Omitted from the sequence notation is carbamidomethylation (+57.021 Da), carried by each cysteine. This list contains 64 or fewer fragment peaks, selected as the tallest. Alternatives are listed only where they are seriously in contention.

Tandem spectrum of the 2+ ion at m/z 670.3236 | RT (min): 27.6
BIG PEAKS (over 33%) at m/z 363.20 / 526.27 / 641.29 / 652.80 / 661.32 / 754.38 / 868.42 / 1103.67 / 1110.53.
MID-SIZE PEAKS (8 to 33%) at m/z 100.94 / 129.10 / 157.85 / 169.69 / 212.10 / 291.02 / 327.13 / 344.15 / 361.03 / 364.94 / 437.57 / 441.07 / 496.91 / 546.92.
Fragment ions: 363.20 [y3], 526.27 [y4], 641.29 [y5], 754.38 [y6], 868.42 [y7], 1110.53 [y9], 344.15 [b3], 212.10 [b2-H2O], 327.13 [b3-NH3], 661.32 [precursor-H2O²⁺]
Proposed peptides:
  QTNQNLDYSTR, 99%
Monoisotopic mass: 1338.6164 Da
Precursor mass error: +12.1 ppm
Intensity explained: 65%
Bonds covered: 7 of 10
Order taken from the database: Q1-T2, S9-R11

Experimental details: The digesting enzyme was trypsin. Recorded with HCD fragmentation (instrument: Orbitrap Fusion Lumos).